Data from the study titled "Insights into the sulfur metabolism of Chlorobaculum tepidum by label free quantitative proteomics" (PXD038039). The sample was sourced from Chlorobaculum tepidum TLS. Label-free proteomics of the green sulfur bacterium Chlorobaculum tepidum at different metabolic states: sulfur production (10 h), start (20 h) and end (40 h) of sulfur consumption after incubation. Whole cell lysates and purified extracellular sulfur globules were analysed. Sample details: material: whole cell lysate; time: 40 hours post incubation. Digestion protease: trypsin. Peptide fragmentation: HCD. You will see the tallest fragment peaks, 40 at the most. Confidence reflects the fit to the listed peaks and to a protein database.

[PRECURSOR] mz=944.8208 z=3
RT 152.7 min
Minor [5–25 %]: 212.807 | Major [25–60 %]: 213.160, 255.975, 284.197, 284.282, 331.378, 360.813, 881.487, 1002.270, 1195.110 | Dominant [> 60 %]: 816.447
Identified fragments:
| m/z | ion |
|---|---|
| 816.447 | y8 |
| 213.160 | b2 +VL |
| 284.197 | b3 +A |
Proposed peptide: VLAYPVMPGSETIGQVM[Oxidation]QVGPEVTSVK - weak, 40% / VLAYPVM[Oxidation]PGSETIGQVMQVGPEVTSVK - very weak, 20%
Neutral mass: 2831.441 Da